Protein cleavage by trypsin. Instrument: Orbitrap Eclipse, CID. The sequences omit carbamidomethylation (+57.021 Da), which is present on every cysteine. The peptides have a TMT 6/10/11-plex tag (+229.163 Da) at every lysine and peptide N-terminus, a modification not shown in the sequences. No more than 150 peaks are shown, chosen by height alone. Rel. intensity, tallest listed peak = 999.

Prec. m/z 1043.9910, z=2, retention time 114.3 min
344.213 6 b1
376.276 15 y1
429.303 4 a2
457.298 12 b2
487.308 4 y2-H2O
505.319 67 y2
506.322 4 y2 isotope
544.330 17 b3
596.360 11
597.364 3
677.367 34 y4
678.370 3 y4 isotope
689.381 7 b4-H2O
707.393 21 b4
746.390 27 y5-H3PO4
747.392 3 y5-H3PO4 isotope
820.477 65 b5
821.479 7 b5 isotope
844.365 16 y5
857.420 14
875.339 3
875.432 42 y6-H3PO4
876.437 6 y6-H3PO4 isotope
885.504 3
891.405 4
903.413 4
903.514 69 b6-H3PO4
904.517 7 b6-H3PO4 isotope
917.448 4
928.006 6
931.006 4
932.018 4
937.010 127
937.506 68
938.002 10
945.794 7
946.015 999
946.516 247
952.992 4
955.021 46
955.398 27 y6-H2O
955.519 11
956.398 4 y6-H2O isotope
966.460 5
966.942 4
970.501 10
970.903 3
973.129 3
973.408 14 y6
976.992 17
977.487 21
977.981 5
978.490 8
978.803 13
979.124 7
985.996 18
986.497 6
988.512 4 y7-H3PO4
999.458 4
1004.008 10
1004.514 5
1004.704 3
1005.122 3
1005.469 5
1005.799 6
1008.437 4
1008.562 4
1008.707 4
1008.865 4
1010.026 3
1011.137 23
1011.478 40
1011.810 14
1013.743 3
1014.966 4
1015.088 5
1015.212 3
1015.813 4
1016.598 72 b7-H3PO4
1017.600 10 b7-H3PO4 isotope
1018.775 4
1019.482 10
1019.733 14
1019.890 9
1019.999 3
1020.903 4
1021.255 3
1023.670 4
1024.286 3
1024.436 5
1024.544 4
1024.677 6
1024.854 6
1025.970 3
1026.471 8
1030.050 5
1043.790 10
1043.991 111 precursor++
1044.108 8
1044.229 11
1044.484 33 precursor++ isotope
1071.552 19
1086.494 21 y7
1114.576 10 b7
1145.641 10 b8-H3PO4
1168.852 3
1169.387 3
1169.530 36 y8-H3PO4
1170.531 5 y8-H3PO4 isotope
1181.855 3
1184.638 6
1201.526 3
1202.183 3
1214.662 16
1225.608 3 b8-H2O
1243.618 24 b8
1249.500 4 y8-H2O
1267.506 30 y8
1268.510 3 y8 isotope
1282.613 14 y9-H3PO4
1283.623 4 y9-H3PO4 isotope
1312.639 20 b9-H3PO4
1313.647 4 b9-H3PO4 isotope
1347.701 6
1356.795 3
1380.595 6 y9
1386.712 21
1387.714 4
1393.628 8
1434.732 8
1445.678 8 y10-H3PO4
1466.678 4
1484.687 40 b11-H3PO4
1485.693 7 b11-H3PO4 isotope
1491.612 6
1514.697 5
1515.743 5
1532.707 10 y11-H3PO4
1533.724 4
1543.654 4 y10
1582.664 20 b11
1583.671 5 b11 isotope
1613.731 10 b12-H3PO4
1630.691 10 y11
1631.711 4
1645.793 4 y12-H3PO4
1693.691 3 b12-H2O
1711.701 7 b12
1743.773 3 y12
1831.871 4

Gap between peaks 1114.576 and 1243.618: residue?
For a gap of 129.042, the match is glutamate (E), with residue mass 129.043.

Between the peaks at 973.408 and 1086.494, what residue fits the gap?
The spacing of 113.086 matches leucine or isoleucine (L/I), whose residue mass is 113.084.

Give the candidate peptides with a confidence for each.
1) NLSYIT[+79.9663]IES[+79.9663]GDEK, 0.99

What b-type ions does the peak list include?
b1, b2, b3, b4, b5, b7, b8, b11 and b12.

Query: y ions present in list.
y1, y2, y4, y5, y6, y7, y8, y9, y10, y11 and y12.

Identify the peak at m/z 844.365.
You are looking at y5 at m/z 844.365, which corresponds to the last 5 residues (SGDEK), charge 1+.